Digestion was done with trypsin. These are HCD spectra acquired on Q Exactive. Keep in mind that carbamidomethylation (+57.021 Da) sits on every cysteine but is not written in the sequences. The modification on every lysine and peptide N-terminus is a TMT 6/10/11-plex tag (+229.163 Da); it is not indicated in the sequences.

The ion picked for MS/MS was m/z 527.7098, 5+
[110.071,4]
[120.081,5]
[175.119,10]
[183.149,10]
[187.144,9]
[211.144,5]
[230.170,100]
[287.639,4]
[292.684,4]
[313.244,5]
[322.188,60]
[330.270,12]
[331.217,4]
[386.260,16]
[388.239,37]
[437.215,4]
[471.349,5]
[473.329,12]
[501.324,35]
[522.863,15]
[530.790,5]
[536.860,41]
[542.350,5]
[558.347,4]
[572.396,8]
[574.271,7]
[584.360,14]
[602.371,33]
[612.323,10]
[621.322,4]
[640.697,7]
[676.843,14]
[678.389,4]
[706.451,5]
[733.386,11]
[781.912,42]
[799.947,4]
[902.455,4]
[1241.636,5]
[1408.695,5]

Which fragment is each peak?
cleaved tag (230.17); y2 (322.19); y10²⁺ (781.91); b6²⁺ (536.86); b2 (388.24); b3 (501.32); b4 (602.37); y8²⁺ (676.84); b4-H2O (584.36); a3 (473.33); y9²⁺ (733.39); y7²⁺ (612.32); y1 (175.12); internal PL-CO (183.15); internal TLK (572.40); y4 (574.27); y11³⁺ (640.70); internal LK (471.35); internal PL (211.14); y6²⁺ (530.79); b9²⁺ (706.45); imm(F) (120.08); y3 (437.22); y12³⁺ (678.39); b1 (331.22); y4²⁺ (287.64); imm(H) (110.07)

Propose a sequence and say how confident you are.
TGITLKPLEYKEHDFR - 99%

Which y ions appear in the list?
y1, y2, y3, y4, y6, y7, y8, y9, y10, y11 and y12.

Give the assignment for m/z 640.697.
What appears at m/z 640.697 is y11³⁺, namely the last 11 residues (KPLEYKEHDFR), charge 3+.